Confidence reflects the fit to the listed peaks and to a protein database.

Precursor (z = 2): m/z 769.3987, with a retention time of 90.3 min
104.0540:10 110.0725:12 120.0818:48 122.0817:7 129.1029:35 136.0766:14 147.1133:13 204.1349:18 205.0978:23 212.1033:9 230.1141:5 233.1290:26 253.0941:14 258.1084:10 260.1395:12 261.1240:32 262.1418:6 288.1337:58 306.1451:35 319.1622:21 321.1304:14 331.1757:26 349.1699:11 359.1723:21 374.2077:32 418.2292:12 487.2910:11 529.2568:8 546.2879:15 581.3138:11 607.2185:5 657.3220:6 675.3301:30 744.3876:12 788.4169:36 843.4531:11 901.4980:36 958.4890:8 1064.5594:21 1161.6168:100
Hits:
#1 FGTAPYLIEQVDGK: 0.99
PTMs: none
Calculated monoisotopic mass: 1536.7824 Da
Precursor error: +0.3 ppm
Matched intensity: 82%
Cleavages seen: 12 of 13
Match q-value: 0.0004
Measured neutral mass: 1536.783 Da
Residues the ladder does not order: F1-G2
Ion assignments:
1161.6168 → y_10
288.1337 → b_3-H2O
120.0818 → F immonium
901.4980 → y_8
788.4169 → y_7
129.1029 → y_1-H2O
306.1451 → b_3
261.1240 → int. PY
374.2077 → int. PYL
675.3301 → y_6
233.1290 → int. PY-CO
205.0978 → b_2
359.1723 → b_4-H2O
1064.5594 → y_9
319.1622 → y_3
204.1349 → y_2
546.2879 → y_5
136.0766 → Y immonium
147.1133 → y_1
418.2292 → y_4
581.3138 → y_10²⁺
487.2910 → int. PYLI
258.1084 → int. EQ
212.1033 → int. GTA-H2O
529.2568 → y_5-NH3
657.3220 → y_6-H2O
230.1141 → int. GTA

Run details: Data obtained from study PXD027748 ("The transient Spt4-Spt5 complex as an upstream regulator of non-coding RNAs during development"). Organism(s): Paramecium tetraurelia. The digesting enzyme was trypsin. MS instrument: Q Exactive.